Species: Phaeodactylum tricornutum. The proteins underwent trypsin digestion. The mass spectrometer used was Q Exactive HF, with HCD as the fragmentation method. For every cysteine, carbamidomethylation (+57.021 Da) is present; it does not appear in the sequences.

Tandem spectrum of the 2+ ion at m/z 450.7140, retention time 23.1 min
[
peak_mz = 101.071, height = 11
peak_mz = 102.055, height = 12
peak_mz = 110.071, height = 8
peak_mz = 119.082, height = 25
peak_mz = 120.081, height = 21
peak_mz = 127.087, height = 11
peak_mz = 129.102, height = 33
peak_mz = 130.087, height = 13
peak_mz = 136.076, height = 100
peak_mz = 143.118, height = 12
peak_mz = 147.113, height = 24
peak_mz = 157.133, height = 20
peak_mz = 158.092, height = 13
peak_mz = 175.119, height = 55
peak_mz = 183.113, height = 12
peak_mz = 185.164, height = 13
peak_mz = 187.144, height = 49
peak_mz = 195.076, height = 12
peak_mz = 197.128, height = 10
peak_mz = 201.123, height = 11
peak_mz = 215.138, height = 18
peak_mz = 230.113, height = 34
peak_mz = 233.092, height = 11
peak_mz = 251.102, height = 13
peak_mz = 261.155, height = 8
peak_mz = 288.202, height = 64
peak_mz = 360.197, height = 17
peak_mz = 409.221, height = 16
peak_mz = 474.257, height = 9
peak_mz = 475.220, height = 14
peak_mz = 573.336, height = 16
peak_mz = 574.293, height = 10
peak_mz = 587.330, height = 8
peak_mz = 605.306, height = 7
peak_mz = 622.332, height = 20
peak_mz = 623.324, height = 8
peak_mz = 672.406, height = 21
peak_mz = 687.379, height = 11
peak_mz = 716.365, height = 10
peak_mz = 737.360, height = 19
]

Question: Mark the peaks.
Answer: 175.119: y1 +R, 409.221: y3 +SF, 622.332: y5 +NV, 737.360: y6 +D, 158.092: y1-NH3, 605.306: y5-NH3, 251.102: a2, 120.081: imm(F), 136.076: imm(Y)

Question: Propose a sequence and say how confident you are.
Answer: YDNVSFR
Certainty: 95%
Could also be: n/a

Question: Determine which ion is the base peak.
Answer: The annotation at m/z 136.076 is imm(Y), which stands for the immonium ion of tyrosine.

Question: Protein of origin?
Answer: Pds-like3, phytoene desaturase-like protein (PHATRDRAFT_15806, B7GA36), residues 160 to 166.

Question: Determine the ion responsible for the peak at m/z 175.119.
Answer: That peak, m/z 175.119, is y1: the last residue (R), charge 1+.